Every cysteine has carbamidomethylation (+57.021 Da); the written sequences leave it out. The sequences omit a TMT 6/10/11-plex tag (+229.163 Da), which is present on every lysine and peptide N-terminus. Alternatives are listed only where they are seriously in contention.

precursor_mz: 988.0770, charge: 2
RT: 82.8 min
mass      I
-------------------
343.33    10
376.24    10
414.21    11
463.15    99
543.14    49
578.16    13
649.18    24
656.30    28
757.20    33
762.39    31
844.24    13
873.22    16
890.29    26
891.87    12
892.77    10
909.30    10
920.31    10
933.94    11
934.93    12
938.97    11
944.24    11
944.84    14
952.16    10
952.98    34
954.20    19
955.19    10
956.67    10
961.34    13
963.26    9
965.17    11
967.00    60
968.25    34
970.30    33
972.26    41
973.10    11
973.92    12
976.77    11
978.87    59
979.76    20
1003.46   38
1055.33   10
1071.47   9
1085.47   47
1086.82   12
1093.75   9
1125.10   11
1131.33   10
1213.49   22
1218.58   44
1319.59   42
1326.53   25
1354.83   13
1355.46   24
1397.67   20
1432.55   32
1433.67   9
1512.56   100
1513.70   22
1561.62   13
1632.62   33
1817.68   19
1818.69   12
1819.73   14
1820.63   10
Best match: IAELTSQLQLADSK
Probability: 0.99
Alternative assignments: -
Elemental formula: C81[13C]8H153N19[15N]2O28
Explained intensity: 63%
Bonds covered: 13 of 13
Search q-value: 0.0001
Protein's organism: Mus musculus
Neutral mass: 1974.139 Da
Fragment matches:
376.24,y1+
414.21,b2+
463.15,y2+
543.14,b3+
578.16,y3+
649.18,y4+
656.30,b4+
757.20,b5+
762.39,y5+
844.24,b6+
873.22,y6-NH3+
890.29,y6+
972.26,b7+
973.10,b7+ iso1
978.87,precursor-H2O++
1003.46,y7+
1085.47,b8+
1131.33,y8+
1213.49,b9+
1218.58,y9+
1319.59,y10+
1326.53,b10+
1397.67,b11+
1432.55,y11+
1433.67,y11+ iso1
1512.56,b12+
1513.70,b12+ iso1
1561.62,y12+
1632.62,y13+

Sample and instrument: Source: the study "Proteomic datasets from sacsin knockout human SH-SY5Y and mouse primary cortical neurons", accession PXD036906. The biological material was derived from Mus musculus. Proteins were proteolysed with trypsin. MS2 fragmentation method: CID. Fragment masses are of low resolution, good to about 0.5 m/z.